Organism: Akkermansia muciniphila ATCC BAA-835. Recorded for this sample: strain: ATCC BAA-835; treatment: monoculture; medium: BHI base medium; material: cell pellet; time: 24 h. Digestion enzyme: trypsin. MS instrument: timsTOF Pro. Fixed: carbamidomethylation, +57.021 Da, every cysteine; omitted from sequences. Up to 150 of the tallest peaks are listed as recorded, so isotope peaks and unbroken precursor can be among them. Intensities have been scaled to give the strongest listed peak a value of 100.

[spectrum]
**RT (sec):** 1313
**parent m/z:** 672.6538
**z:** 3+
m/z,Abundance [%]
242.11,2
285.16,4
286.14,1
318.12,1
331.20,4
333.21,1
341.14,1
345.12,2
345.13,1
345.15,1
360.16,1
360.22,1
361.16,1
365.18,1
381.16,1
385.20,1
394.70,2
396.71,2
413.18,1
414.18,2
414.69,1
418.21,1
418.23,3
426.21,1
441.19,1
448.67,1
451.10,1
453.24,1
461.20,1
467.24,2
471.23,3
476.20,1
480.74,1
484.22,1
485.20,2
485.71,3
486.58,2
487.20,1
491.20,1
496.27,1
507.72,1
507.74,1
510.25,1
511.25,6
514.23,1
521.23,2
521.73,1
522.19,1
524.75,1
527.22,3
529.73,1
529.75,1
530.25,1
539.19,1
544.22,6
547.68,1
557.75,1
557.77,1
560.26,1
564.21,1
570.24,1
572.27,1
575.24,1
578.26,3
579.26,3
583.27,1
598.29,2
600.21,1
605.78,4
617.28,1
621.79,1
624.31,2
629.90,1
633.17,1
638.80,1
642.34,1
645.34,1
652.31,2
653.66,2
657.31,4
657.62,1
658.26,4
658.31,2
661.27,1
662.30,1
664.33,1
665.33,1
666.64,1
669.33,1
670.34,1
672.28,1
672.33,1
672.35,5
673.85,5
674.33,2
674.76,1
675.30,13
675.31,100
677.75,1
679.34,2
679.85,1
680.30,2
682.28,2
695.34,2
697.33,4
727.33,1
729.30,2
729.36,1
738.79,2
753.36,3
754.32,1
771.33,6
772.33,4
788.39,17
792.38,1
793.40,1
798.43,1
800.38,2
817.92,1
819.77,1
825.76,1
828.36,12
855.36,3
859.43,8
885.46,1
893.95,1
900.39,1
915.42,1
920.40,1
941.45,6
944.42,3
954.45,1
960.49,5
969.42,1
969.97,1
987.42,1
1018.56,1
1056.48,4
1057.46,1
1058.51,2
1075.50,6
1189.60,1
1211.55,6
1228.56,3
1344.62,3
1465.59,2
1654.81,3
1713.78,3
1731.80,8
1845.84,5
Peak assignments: 331.20 y3, 418.23 y4, 578.26 y5, 675.31 y6, 788.39 y7, 394.70 y7^2+, 859.43 y8, 960.49 y9, 480.74 y9^2+, 1075.50 y10, 753.36 y13^2+, 1731.80 y15, 1845.84 y16, 285.16 b3, 511.25 b5, 697.33 b6, 828.36 b7, 941.45 b8, 1056.48 b9, 1228.56 b11, 657.31 y6-H2O, 529.73 y10-NH3^2+, 1713.78 y15-H2O, 365.18 b4-NH3, 680.30 b6-NH3, 1211.55 b11-NH3, 669.33 a6, 800.38 a7, 666.64 prec-H2O^3+, 341.14 int(NPE), 345.12 int(PCS), 360.16 int(MID), 527.22 int(NPEW), 544.22 int(PEWM), 772.33 int(PEWMID), 658.31 y6-H2O M+1
Best match: AVNPEWMIDTALPCSPSK - very high
Modifications: only the fixed ones
Error: -4.8 ppm
Share of listed intensity explained: 58%
Source protein: 5-oxopent-3-ene-1,2,5-tricarboxylate decarboxylase (Amuc_0064, B2ULC0)
Position in protein: 64-81
Protein's organism: Akkermansia muciniphila
Stretches of unproven order: A1-V2, P4-E5, P16-K18